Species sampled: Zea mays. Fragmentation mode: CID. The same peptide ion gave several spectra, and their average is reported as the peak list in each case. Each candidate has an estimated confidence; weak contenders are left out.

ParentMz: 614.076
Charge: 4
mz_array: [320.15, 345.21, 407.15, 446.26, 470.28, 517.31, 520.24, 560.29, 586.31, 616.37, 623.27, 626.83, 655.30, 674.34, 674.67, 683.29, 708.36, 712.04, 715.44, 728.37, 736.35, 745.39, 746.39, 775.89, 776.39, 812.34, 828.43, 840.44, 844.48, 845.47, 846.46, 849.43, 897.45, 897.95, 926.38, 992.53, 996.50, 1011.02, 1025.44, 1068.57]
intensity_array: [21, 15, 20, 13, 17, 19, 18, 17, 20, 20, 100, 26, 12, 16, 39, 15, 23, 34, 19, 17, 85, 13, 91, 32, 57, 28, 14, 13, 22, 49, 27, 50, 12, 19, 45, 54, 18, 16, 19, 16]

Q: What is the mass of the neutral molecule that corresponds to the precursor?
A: With 1.00728 as the proton mass, (m/z − 1.00728) × 4 = 2452.275 Da.

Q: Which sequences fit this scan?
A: YGVINLDKPSNPSSHEVVAWIK (very strong, 99%)

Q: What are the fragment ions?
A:
- b3, 320.15
- y3, 446.26
- y4, 517.31
- y15^3, 560.29
- y5, 616.37
- y11^2, 626.83
- y18^3, 674.34
- y19^3, 712.04
- y6, 715.44
- y14^2, 775.89
- y14^2 M+1, 776.39
- y7, 844.48
- y16^2, 897.45
- y16^2 M+1, 897.95
- y18^2, 1011.02
- y9, 1068.57

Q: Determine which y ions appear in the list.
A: y3, y4, y5, y6, y7, y9, y11, y14, y15, y16, y18 and y19.

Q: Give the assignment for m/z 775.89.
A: Ion: y14^2. m/z: 775.89. Corresponds to the last 14 residues (PSNPSSHEVVAWIK), charge 2+.

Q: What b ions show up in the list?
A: b3.